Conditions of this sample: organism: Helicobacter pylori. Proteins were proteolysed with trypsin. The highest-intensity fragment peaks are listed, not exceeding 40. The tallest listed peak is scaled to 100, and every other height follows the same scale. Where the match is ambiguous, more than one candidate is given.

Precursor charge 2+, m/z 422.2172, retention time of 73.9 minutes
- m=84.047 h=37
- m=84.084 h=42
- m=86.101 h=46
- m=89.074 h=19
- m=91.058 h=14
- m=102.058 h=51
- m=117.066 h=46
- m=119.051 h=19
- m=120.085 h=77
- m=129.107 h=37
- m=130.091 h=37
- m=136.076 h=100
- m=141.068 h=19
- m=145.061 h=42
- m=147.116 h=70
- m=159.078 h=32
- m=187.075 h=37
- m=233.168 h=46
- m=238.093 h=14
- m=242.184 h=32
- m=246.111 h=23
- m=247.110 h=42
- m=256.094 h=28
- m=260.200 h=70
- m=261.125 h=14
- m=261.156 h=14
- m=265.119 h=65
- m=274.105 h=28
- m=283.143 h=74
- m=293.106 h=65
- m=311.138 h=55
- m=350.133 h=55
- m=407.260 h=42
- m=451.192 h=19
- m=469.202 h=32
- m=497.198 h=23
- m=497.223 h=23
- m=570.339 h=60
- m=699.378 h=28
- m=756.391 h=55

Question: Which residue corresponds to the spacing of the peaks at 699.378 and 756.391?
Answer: The gap is 57.013, which matches glycine (G), residue mass 57.021.

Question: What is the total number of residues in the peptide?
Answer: Residues: 7.

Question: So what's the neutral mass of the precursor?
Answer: (m/z − 1.00728) × 2 = 842.420 Da.

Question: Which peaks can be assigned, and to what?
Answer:
147.116 y1 +K
260.200 y2 +I
407.260 y3 +F
570.339 y4 +Y
699.378 y5 +E
756.391 y6 +G
145.061 b2 +SG
274.105 b3 +E
129.107 y1-H2O
130.091 y1-NH3
242.184 y2-H2O
256.094 b3-H2O
117.066 a2
246.111 a3
350.133 int GEY
84.047 Imm-E-H2O
84.084 Imm-K-NH3
102.058 Imm-E
120.085 Imm-F
136.076 Imm-Y

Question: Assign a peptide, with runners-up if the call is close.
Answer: SGEYFIK
Est. probability: 0.99
Competing matches: none found